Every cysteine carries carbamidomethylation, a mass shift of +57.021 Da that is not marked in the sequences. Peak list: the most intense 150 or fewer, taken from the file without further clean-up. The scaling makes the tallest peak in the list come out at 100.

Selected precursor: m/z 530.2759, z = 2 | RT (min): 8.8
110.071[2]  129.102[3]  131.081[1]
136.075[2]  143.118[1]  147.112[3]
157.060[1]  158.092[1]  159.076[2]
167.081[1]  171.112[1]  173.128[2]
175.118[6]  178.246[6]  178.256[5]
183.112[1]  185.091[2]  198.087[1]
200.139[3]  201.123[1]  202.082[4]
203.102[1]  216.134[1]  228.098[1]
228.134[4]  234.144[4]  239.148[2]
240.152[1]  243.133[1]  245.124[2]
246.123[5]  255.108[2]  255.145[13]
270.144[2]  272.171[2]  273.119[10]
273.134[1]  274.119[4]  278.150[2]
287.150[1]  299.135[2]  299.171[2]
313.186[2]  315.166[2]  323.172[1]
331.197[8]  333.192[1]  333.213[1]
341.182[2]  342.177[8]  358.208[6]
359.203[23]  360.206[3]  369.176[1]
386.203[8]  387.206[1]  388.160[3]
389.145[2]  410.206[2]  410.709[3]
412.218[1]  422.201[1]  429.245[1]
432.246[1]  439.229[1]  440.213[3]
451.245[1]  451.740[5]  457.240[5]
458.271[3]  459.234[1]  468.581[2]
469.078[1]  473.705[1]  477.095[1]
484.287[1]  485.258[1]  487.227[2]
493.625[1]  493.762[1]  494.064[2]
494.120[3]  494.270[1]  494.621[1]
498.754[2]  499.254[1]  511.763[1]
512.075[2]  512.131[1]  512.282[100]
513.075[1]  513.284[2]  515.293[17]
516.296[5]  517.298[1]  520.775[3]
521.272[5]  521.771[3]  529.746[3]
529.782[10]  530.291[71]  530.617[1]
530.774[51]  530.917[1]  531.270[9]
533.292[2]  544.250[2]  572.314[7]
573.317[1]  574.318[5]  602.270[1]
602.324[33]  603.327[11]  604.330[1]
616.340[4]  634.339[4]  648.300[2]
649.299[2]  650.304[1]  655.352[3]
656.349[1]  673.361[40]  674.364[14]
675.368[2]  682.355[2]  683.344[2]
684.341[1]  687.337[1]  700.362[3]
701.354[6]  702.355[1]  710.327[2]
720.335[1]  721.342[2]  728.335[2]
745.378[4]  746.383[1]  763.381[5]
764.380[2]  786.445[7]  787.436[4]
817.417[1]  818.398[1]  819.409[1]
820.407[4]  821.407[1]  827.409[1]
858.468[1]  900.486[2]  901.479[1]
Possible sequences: {"SNLETGVPSR": "confident"}
PTMs: none | Formula: C43H74N14O17 | Theoretical neutral mass: 1058.5356 Da | Precursor error: +1.5 ppm | Explained intensity: 13% | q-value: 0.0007 | Species: Homo sapiens | Order taken from the database: S1-N2, P8-S9
Peaks accounted for:
  359.203 y_3
  515.293 y_5
  342.177 y_3-NH3
  175.118 y_1
  516.296 y_5 13C
  521.272 p-H2O++
  202.082 b_2
  745.378 y_7
  616.340 y_6
  458.271 y_4
  360.206 y_3 13C
  521.771 p-H2O++ 13C
  245.124 y_2-NH3
  315.166 b_3
  517.298 y_5 13C2
  746.383 y_7 13C
  158.092 y_1-NH3
  858.468 y_8

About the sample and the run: Sample: Homo sapiens. Protease: trypsin. Note that the data were acquired on Orbitrap Fusion Lumos with HCD fragmentation.